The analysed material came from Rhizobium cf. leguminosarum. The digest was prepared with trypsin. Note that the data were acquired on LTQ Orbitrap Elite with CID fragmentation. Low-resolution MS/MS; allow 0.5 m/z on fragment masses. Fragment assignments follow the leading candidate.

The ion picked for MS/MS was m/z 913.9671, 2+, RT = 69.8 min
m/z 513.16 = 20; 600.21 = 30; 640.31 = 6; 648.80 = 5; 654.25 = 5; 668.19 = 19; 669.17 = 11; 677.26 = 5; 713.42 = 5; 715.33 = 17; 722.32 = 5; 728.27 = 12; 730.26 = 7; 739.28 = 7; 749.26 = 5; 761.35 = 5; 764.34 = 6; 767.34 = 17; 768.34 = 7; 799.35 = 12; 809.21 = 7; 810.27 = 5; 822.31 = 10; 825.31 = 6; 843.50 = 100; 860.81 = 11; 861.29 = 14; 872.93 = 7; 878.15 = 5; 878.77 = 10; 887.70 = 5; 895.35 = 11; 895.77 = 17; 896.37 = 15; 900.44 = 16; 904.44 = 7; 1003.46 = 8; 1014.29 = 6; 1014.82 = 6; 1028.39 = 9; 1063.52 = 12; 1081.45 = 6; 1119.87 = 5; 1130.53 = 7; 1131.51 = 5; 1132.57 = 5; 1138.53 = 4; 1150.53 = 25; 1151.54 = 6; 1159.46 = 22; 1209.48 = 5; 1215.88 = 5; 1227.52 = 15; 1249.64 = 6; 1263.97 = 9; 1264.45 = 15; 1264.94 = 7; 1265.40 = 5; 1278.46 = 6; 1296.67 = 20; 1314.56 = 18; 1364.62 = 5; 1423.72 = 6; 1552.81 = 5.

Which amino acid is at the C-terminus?
R, that is, arginine.

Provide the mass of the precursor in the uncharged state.
Mass (neutral) 1825.920 Da, computed as (m/z − 1.00728) × 2.

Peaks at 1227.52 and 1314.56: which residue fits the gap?
The peaks are 87.04 apart, matching serine (S) with residue mass 87.03.

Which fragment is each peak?
513.16	y5
600.21	y6 +S
728.27	y7 +Q
799.35	y8 +A
900.44	y9 +T
1063.52	y10 +Y
1150.53	y11 +S
1249.64	y12 +V
1364.62	y13 +D
739.28	y14²⁺ +L
677.26	b6
764.34	b7 +S
1028.39	b9 +YT
1227.52	b11 +AQ
1314.56	b12 +S
1081.45	b10-H2O
1209.48	b11-H2O
1151.54	y11 iso1

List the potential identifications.
SYVLDVSYTAQSPGLAR (0.99)